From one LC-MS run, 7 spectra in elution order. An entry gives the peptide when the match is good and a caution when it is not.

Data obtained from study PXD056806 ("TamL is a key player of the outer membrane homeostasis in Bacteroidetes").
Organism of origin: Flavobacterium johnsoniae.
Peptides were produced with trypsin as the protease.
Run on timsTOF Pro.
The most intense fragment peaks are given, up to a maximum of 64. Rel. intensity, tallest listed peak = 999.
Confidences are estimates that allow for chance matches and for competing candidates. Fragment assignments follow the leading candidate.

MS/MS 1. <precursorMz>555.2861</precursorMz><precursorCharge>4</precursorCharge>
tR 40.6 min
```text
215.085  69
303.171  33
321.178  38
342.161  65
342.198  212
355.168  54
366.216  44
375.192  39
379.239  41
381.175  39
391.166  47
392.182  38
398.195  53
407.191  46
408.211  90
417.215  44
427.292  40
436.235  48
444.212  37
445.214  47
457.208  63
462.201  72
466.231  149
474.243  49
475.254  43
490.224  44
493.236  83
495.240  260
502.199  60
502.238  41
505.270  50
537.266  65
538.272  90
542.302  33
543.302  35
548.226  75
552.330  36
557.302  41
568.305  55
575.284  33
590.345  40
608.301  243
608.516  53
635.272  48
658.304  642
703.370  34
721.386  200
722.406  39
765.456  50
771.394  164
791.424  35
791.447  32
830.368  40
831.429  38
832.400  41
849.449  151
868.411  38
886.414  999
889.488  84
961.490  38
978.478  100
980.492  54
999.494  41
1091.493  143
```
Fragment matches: none
Assignment: no peptide assigned
Measured neutral mass: 2217.115 Da
Several fragments fit a peptide of similar m/z: MEQLAAGFDK/2 at m/z 555.27, with y4 at 466.23, y5 at 537.27, y6 at 608.30, y7 at 721.39, y8 at 849.45

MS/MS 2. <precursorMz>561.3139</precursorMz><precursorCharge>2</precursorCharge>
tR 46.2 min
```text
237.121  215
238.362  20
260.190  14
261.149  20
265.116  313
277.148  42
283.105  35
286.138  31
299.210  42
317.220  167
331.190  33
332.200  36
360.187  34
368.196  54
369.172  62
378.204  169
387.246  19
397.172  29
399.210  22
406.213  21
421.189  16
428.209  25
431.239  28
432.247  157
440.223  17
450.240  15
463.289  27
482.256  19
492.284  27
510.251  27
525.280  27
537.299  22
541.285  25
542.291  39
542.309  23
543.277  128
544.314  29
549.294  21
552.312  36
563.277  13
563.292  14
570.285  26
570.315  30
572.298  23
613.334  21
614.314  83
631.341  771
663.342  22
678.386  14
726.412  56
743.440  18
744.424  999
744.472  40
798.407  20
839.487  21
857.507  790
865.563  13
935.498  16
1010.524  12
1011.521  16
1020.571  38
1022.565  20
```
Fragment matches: none
Assignment: no reliable match
Measured neutral mass: 1120.613 Da

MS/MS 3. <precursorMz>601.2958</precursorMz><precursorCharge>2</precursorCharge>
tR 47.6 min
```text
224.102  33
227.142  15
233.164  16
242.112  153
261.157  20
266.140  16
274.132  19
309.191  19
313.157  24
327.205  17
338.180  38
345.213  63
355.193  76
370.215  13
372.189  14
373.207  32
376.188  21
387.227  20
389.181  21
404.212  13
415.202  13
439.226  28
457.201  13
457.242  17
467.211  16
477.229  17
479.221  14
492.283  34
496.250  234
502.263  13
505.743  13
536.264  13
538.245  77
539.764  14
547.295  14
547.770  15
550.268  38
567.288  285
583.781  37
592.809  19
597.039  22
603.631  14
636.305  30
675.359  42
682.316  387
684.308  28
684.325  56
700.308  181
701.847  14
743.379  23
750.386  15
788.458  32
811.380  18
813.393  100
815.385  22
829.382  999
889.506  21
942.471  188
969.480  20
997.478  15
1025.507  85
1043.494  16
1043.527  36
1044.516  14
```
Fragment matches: none
Assignment: not identified
Measured neutral mass: 1200.577 Da

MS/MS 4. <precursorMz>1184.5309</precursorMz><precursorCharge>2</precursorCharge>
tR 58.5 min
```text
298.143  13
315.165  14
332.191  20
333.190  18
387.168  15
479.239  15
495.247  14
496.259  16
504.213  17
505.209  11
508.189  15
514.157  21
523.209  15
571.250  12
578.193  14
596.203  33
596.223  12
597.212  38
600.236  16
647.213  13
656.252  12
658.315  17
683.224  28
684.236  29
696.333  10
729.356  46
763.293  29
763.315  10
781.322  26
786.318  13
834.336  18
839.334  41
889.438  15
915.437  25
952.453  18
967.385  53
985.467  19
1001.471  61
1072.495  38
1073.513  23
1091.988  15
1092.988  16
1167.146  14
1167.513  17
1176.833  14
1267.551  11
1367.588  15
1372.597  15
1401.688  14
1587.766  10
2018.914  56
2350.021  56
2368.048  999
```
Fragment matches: none
Assignment: not identified
Measured neutral mass: 2367.047 Da
Several fragments fit a peptide of similar m/z: ADYNMSVGQSELASGQAYYNAK/2 at m/z 1184.02, with y3 at 332.19, y5 at 658.32, y6 at 729.36, b7 at 781.32, y9 at 1001.47

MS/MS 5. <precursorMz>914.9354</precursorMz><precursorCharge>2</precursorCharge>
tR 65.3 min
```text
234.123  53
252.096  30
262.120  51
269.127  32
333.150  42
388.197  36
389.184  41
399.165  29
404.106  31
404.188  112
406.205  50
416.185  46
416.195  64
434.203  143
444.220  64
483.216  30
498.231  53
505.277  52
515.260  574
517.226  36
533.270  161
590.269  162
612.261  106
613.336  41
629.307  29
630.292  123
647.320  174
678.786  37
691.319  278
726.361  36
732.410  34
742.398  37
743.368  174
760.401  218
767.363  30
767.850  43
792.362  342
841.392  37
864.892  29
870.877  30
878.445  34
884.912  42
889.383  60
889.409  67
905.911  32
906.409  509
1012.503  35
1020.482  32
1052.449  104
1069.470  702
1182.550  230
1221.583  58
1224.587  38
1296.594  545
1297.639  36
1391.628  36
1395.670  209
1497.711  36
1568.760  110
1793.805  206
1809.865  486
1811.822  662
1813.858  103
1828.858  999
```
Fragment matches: none
Assignment: no peptide assigned
Measured neutral mass: 1827.856 Da

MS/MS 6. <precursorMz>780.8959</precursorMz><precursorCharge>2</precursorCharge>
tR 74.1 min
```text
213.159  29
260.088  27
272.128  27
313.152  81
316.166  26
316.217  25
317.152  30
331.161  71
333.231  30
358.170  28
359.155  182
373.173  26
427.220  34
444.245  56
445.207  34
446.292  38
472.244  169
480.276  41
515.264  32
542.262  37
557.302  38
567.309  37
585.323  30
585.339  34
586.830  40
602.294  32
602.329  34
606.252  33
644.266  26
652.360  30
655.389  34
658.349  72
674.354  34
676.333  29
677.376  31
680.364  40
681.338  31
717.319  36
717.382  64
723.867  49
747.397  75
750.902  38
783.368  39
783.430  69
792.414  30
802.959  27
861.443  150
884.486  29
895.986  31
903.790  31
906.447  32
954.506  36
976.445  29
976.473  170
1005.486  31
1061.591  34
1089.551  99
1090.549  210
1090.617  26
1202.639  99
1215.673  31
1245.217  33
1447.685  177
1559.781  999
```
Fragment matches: y7²⁺ at 331.16, y9 at 861.44, y10 at 976.45, y11 at 1089.55, y14 at 1447.69, b2 at 213.16, b5 at 585.34, y12-NH3²⁺ at 602.29
Assignment: IVQMIDSLEAGGAEK (prob. 50%)
Measured neutral mass: 1559.777 Da
Likely co-fragmented peptide: SNGVILDNWDLSVK/2 at m/z 780.41, with b4 at 358.17, y4 at 446.29, y6 at 747.40, y8 at 976.47, y10 at 1202.64

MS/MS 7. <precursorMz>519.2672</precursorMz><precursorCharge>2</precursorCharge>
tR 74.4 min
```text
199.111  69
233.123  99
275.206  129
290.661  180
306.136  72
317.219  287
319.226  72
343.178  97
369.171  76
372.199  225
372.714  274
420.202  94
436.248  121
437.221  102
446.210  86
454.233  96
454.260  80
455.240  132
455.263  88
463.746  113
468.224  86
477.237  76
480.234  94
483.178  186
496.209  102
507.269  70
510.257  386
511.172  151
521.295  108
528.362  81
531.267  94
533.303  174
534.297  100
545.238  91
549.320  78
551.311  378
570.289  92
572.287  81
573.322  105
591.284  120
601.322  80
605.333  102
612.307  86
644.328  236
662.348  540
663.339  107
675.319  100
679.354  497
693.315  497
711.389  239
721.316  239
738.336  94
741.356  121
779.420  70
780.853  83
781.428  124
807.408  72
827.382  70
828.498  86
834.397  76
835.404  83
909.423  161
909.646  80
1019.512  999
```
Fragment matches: y3 at 317.22, y8 at 909.42, b4 at 477.24, b6 at 721.32, b7 at 834.40, b8²⁺ at 446.21, a6 at 693.32, parent-H2O²⁺ at 510.26
Assignment: KNAYDELGK (prob. 40%)
Measured neutral mass: 1036.520 Da